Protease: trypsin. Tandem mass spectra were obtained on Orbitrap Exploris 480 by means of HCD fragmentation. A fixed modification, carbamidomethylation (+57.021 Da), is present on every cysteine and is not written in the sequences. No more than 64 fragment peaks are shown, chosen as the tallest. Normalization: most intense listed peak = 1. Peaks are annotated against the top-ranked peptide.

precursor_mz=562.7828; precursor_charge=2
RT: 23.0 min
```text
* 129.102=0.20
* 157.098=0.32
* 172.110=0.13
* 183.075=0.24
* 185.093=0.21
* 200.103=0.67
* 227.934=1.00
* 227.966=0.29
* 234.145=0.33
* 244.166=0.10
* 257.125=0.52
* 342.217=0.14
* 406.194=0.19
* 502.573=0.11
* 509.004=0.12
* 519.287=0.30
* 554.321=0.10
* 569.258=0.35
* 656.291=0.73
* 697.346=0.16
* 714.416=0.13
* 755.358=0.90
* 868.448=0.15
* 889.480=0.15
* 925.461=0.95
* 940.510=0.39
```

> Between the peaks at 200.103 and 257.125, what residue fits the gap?
The match is glycine (G): gap 57.022, residue mass 57.021.

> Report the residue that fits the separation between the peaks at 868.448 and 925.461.
The observed gap, 57.013, agrees with the residue mass of glycine (G), 57.021.

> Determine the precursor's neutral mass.
Neutral mass: 1123.551 Da; formula: (m/z − 1.00728) × 2.

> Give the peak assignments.
mz,ion
925.461,y9
755.358,y7
656.291,y6
200.103,b2
257.125,b3
569.258,y5
234.145,y2
183.075,b2-NH3
129.102,y1-H2O
406.194,y4
868.448,y8
172.110,a2

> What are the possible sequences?
AQGIVSYGDSK
Chance of being right: 0.99

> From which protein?
Cathepsin G (LOC101712232, G5BRP3, Heterocephalus glaber), residues 211 to 221.

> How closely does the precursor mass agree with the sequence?
Theoretical m/z = 562.7828, thus error = +0.1 ppm.

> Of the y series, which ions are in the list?
y2, y4, y5, y6, y7, y8 and y9.

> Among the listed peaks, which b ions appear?
b2 and b3.